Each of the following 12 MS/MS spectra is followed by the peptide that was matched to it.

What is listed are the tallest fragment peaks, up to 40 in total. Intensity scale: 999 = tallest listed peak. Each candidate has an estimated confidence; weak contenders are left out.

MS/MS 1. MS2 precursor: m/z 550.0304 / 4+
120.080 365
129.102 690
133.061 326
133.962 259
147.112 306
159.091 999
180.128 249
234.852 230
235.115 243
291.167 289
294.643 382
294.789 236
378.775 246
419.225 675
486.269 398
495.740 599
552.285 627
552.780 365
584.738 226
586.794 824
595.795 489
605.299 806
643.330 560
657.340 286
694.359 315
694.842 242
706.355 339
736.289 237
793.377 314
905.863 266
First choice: DQPHREVQLSLTSTWGSQK (fairly confident, 90%)
Mods: none
Intensity explained: 64%
Bond coverage: 8 of 18
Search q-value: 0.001
Stretches of unproven order: D1-Q8, L11-T12, G16-Q18
What each peak is:
147.11: y1
419.23: y4
605.30: y5
706.36: y6
793.38: y7
495.74: b8++
552.29: b9++
595.80: b10++
129.10: y1-H2O
294.64: y5-NH3++
586.79: b10-H2O++
643.33: b11-H2O++
694.36: b12-NH3++
159.09: immonium W

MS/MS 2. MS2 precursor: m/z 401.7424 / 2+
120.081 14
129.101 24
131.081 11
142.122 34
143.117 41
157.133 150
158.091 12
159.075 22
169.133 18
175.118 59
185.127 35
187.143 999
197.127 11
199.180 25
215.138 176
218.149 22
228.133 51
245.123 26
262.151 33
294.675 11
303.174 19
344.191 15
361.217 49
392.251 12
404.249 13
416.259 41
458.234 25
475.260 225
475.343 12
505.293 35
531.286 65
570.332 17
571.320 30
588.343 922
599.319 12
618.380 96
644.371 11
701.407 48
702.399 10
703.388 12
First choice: TILNVSR (confident, 99%)
Mods: none
Intensity explained: 77%
Bond coverage: 5 of 6
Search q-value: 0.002
Taxon: Caenorhabditis elegans
Stretches of unproven order: T1-I2
What each peak is:
175.12: y1
262.15: y2
361.22: y3
475.26: y4
588.34: y5
294.68: y5++
215.14: b2
158.09: y1-NH3
245.12: y2-NH3
344.19: y3-NH3
458.23: y4-NH3
570.33: y5-H2O
571.32: y5-NH3
197.13: b2-H2O
187.14: a2
228.13: internal-LN

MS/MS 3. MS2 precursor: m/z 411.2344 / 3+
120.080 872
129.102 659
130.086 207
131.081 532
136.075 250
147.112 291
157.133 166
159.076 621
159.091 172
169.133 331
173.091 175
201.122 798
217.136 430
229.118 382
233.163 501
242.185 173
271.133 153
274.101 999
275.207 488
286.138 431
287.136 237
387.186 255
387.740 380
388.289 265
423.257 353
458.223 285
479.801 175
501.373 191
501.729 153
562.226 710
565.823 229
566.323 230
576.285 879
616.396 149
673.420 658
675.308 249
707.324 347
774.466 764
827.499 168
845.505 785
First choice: TGDLATGDIIKK (confident, 99%)
Mods: none
Intensity explained: 66%
Bond coverage: 11 of 11
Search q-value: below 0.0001
Taxon: Caenorhabditis elegans
Stretches of unproven order: none
What each peak is:
147.11: y1
275.21: y2
388.29: y3
501.37: y4
616.40: y5
673.42: y6
774.47: y7
387.74: y7++
845.51: y8
423.26: y8++
479.80: y9++
565.82: y11++
159.08: b2
274.10: b3
387.19: b4
458.22: b5
129.10: y1-H2O
130.09: y1-NH3
827.50: y8-H2O
131.08: a2
173.09: internal-AT
201.12: internal-DL-CO
229.12: internal-DL
242.19: internal-IK
286.14: internal-GDL
566.32: y11++ 13C

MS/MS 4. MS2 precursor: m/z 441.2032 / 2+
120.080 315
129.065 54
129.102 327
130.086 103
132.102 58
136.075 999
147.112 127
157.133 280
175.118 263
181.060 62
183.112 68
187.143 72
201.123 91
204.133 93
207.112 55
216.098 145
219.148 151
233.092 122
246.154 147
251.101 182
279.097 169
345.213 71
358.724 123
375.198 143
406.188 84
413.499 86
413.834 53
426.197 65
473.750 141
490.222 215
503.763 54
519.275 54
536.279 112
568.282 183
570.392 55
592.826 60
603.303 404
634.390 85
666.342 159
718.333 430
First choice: YDLDEAR (confident, 99%)
Mods: none
Intensity explained: 46%
Bond coverage: 6 of 6
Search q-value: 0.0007
Taxon: Caenorhabditis elegans
Stretches of unproven order: none
What each peak is:
175.12: y1
246.15: y2
375.20: y3
490.22: y4
603.30: y5
718.33: y6
279.10: b2
251.10: a2
136.08: immonium Y

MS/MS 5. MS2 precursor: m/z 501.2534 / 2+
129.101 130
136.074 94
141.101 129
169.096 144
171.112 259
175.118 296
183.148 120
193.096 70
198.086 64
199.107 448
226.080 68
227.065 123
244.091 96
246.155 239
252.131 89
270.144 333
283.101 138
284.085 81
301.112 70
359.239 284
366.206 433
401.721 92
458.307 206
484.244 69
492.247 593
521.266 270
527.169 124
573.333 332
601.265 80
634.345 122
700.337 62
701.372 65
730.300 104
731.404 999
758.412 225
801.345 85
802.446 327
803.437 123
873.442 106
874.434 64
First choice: QDGQDVLAR (confident, 99%)
Mods: none
Intensity explained: 38%
Bond coverage: 8 of 8
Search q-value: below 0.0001
Taxon: Caenorhabditis elegans
Stretches of unproven order: none
What each peak is:
175.12: y1
246.16: y2
359.24: y3
458.31: y4
573.33: y5
758.41: y7
873.44: y8
244.09: b2
301.11: b3
226.08: b2-H2O
227.07: b2-NH3
283.10: b3-H2O
284.09: b3-NH3
527.17: b5-NH3
492.25: prec-H2O++

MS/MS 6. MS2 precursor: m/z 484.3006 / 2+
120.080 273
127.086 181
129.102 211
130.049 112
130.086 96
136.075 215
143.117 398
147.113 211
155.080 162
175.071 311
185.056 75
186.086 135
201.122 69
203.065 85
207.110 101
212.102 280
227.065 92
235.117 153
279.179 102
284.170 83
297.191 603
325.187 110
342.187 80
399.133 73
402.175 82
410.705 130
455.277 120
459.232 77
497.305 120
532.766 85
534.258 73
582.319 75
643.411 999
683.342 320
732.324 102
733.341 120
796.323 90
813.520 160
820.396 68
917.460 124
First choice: GPGIPTGLKK (fairly confident, 90%)
Mods: none
Intensity explained: 45%
Bond coverage: 4 of 9
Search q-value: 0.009
Taxon: Caenorhabditis elegans
Stretches of unproven order: G1-P2, P5-K9
What each peak is:
147.11: y1
643.41: y6
813.52: y8
155.08: b2
212.10: b3
325.19: b4
129.10: y1-H2O
130.09: y1-NH3
127.09: a2
297.19: a4
497.31: internal-PTGLK

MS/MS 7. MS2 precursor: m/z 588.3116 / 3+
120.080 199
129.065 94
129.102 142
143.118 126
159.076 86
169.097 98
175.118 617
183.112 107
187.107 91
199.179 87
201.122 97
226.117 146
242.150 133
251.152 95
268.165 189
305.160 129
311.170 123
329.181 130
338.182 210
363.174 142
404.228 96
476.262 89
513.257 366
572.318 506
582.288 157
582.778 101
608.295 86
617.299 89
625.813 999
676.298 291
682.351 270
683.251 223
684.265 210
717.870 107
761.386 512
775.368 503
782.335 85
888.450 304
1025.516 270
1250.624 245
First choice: AGLSALPQHIVSNNADR (confident, 99%)
Mods: none
Intensity explained: 70%
Bond coverage: 10 of 16
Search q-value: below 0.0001
Taxon: Caenorhabditis elegans
Stretches of unproven order: A1-G2, P7-Q8, S12-D16
What each peak is:
175.12: y1
676.30: y6
775.37: y7
888.45: y8
1025.52: y9
513.26: y9++
1250.62: y11
625.81: y11++
682.35: y12++
717.87: y13++
761.39: y14++
129.07: b2
242.15: b3
329.18: b4
617.30: y11-NH3++
311.17: b4-H2O
159.08: internal-SA
169.10: internal-VS-H2O
183.11: internal-LS-H2O
187.11: internal-VS
201.12: internal-LS
226.12: internal-PQ
251.15: internal-HI
363.17: internal-PQH
476.26: internal-LPQH

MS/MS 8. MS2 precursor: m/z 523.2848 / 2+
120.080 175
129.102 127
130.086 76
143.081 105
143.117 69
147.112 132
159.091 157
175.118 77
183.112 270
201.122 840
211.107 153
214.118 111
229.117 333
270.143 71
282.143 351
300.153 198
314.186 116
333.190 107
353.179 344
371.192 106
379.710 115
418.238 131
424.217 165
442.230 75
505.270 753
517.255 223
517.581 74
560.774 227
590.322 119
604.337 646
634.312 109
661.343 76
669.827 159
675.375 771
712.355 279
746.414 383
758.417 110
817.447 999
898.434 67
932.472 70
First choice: EVAAAVSSVGR (confident, 99%)
Mods: none
Intensity explained: 69%
Bond coverage: 7 of 10
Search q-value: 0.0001
Taxon: Caenorhabditis elegans
Stretches of unproven order: E1-V2, S8-G10
What each peak is:
175.12: y1
418.24: y4
505.27: y5
604.34: y6
675.38: y7
746.41: y8
817.45: y9
229.12: b2
300.15: b3
371.19: b4
442.23: b5
211.11: b2-H2O
282.14: b3-H2O
353.18: b4-H2O
424.22: b5-H2O
201.12: a2
143.08: internal-AA
214.12: internal-AAA

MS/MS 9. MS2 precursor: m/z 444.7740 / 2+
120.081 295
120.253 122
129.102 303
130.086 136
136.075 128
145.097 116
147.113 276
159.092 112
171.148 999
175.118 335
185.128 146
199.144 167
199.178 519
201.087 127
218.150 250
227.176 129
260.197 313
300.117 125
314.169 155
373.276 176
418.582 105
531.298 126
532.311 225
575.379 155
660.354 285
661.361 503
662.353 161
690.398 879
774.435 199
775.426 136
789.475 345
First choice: VVDTTLLK (confident, 99%)
Mods: none
Intensity explained: 57%
Bond coverage: 6 of 7
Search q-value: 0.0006
Taxon: Caenorhabditis elegans
Stretches of unproven order: none
What each peak is:
147.11: y1
260.20: y2
373.28: y3
575.38: y5
690.40: y6
789.48: y7
199.14: b2
314.17: b3
129.10: y1-H2O
130.09: y1-NH3
171.15: a2
199.18: internal-LL-CO
227.18: internal-LL

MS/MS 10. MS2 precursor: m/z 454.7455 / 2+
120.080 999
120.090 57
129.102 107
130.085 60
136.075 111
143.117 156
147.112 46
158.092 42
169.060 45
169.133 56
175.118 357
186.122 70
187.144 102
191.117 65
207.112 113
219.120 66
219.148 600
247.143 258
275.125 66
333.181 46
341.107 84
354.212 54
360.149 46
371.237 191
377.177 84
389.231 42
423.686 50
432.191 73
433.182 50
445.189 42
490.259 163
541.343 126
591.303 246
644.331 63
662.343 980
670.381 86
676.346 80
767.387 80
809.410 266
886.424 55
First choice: VFATISDR (confident, 99%)
Mods: none
Intensity explained: 65%
Bond coverage: 6 of 7
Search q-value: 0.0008
Taxon: Caenorhabditis elegans
Stretches of unproven order: S6-D7
What each peak is:
175.12: y1
377.18: y3
490.26: y4
591.30: y5
662.34: y6
809.41: y7
247.14: b2
158.09: y1-NH3
360.15: y3-NH3
644.33: y6-H2O
219.15: a2
120.08: immonium F

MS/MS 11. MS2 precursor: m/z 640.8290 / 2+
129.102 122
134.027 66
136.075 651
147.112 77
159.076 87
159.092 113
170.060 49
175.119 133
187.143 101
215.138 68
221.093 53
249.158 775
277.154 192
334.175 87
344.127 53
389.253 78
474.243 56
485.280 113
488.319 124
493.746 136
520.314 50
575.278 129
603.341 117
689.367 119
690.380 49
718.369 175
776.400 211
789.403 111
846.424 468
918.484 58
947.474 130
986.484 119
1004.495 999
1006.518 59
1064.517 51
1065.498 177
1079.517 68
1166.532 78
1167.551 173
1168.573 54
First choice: LYGTGADDVTLR (confident, 99%)
Mods: none
Intensity explained: 76%
Bond coverage: 10 of 11
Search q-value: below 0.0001
Taxon: Caenorhabditis elegans
Stretches of unproven order: T10-L11
What each peak is:
175.12: y1
389.25: y3
488.32: y4
603.34: y5
718.37: y6
789.40: y7
846.42: y8
947.47: y9
474.24: y9++
1004.50: y10
1167.55: y11
277.15: b2
334.18: b3
986.48: y10-H2O
493.75: y10-H2O++
575.28: y11-H2O++
249.16: a2
159.08: internal-GT
187.14: internal-TL-CO
215.14: internal-TL
221.09: internal-YG
136.08: immonium Y

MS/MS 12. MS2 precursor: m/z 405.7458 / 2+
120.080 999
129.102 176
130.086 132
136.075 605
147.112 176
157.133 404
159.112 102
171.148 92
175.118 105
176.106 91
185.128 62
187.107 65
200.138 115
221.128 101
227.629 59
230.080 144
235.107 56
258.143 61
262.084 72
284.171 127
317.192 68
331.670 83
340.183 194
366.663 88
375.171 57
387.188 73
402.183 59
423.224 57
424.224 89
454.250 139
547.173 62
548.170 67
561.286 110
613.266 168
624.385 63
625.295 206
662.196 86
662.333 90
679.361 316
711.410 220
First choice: VSNLIHK (fairly confident, 90%)
Mods: none
Intensity explained: 18%
Bond coverage: 4 of 6
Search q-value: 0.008
Taxon: Caenorhabditis elegans
Stretches of unproven order: N3-I5
What each peak is:
147.11: y1
284.17: y2
624.39: y5
711.41: y6
187.11: b2
129.10: y1-H2O
130.09: y1-NH3
159.11: a2

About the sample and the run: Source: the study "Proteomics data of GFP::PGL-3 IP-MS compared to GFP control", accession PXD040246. Organism of origin: Caenorhabditis elegans. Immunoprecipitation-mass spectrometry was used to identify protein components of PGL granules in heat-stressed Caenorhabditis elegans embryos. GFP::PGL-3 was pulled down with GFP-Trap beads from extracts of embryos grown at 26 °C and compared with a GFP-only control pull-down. Conditions of this sample: material: embryos; treatment: heat stress (26 °C); extract: GFP-Trap immunoprecipitation. The proteins underwent trypsin digestion. Instrument: Orbitrap Exploris 480, HCD.